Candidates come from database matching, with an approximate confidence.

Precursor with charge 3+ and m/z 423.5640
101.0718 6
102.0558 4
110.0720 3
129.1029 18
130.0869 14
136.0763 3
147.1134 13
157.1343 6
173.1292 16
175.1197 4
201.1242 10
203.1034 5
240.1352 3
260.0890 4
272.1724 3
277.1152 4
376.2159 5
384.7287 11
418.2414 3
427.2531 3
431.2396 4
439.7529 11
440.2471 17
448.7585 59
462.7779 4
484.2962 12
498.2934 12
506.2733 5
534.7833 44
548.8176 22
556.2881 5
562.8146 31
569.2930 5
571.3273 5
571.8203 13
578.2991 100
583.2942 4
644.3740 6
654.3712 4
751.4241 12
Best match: LSGDQPAARTPR
Reliability: secure
PTMs: none | Formula: C52H89N19O18 | Calculated mass: 1267.6633 Da | Bonds covered: 7 of 11 | Protein: Treacle protein (TCOF1, Q13428) | Residues the ladder does not order: P6-T10
Annotation:
  175.1197 y1
  272.1724 y2
  384.7287 y7^2+
  448.7585 y8^2+
  506.2733 y9^2+
  534.7833 y10^2+
  578.2991 y11^2+
  201.1242 b2
  654.3712 y6-NH3
  751.4241 y7-NH3
  376.2159 y7-NH3^2+
  439.7529 y8-H2O^2+
  440.2471 y8-NH3^2+
  569.2930 y11-H2O^2+
  240.1352 b3-H2O
  173.1292 a2
  260.0890 int. SGD
  101.0718 immonium Q

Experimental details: Material from Homo sapiens was analysed. Conditions of this sample: method: Q Exactive, LC-MS/MS. The peptides come from proteins digested with trypsin. Peptide fragmentation: HCD.